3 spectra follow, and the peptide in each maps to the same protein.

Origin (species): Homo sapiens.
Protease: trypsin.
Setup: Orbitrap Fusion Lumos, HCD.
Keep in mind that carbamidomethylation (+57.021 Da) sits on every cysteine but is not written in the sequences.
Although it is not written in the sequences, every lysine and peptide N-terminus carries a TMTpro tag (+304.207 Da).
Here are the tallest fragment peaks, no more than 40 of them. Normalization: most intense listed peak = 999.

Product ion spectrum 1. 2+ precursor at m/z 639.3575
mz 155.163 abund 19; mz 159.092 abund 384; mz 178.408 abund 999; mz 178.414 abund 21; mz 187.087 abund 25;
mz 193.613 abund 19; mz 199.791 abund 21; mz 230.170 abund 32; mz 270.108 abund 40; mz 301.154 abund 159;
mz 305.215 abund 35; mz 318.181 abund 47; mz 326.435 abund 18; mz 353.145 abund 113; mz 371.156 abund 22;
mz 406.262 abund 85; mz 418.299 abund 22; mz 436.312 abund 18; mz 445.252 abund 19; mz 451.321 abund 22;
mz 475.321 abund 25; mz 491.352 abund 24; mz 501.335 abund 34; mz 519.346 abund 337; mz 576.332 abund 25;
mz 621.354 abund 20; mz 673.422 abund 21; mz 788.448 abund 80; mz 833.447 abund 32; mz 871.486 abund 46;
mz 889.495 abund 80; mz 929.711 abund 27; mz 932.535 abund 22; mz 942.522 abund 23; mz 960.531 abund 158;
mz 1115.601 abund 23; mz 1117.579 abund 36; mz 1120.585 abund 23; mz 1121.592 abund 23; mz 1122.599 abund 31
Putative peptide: TIPGDTAWL, probability 0.99
Fragment matches: 159.09: Imm-W, 270.11: int(PGD), 305.22: tag ion, 318.18: y2, 371.16: int(PGDT), 406.26: b1, 491.35: a2, 501.34: b2-H2O, 519.35: b2, 673.42: b4, 788.45: b5, 871.49: b6-H2O, 889.50: b6, 932.54: a7, 942.52: b7-H2O, 960.53: b7

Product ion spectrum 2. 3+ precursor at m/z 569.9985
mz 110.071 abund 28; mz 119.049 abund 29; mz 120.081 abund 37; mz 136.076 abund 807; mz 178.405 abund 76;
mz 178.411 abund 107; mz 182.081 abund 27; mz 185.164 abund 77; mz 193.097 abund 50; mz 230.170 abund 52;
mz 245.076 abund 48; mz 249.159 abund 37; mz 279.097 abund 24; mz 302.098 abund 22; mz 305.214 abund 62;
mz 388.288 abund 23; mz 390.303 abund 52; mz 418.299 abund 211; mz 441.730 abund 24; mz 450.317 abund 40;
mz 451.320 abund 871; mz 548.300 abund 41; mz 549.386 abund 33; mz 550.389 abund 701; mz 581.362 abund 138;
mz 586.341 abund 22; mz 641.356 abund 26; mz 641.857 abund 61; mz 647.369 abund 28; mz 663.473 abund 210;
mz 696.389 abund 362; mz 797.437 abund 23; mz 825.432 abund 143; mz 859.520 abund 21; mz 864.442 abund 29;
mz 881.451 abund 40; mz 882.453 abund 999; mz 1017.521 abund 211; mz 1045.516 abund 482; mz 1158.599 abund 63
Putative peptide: IYDEGYLVK, probability 0.99
Fragment matches: 136.08: Imm-Y, 245.08: int(DE), 279.10: int(YD), 302.10: int(DEG), 305.21: tag ion, 390.30: a1, 418.30: b1, 451.32: y1, 550.39: y2, 581.36: b2, 663.47: y3, 696.39: b3, 797.44: a4, 825.43: b4, 864.44: b5-H2O, 882.45: b5, 1017.52: a6, 1045.52: b6, 1158.60: b7

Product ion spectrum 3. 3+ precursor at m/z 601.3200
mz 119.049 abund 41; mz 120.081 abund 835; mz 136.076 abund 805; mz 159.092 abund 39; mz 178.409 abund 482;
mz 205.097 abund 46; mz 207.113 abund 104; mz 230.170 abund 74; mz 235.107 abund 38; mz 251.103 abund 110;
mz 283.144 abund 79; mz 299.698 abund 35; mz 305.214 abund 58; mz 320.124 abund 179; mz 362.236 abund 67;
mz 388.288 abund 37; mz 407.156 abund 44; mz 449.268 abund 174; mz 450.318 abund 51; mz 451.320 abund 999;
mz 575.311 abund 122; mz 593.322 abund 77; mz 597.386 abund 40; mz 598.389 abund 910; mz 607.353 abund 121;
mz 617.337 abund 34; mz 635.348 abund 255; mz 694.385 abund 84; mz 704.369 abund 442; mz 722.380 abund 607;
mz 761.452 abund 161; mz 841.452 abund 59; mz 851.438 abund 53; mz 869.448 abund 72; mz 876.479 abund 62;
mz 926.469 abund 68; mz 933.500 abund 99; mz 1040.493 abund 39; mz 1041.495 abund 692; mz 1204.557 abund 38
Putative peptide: GSWSFGDYFK, probability 0.99
Fragment matches: 120.08: Imm-F, 136.08: Imm-Y, 159.09: Imm-W, 205.10: int(FG), 207.11: int(SF-CO), 235.11: int(SF), 299.70: y2++, 305.21: tag ion, 320.12: int(FGD), 362.24: b1, 407.16: int(SFGD), 449.27: b2, 451.32: y1, 598.39: y2, 607.35: a3, 617.34: b3-H2O, 635.35: b3, 694.39: a4, 704.37: b4-H2O, 722.38: b4, 761.45: y3, 841.45: a5, 851.44: b5-H2O, 869.45: b5, 876.48: y4, 926.47: b6, 933.50: y5, 1041.50: b7, 1204.56: b8

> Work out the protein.
Alanine--tRNA ligase, cytoplasmic (AARS1, P49588).

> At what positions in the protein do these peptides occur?
GSWSFGDYFK (102-111), TIPGDTAWL (405-413), IYDEGYLVK (542-550).

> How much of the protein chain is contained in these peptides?
Residue count: 28 covered of 968 total (3%).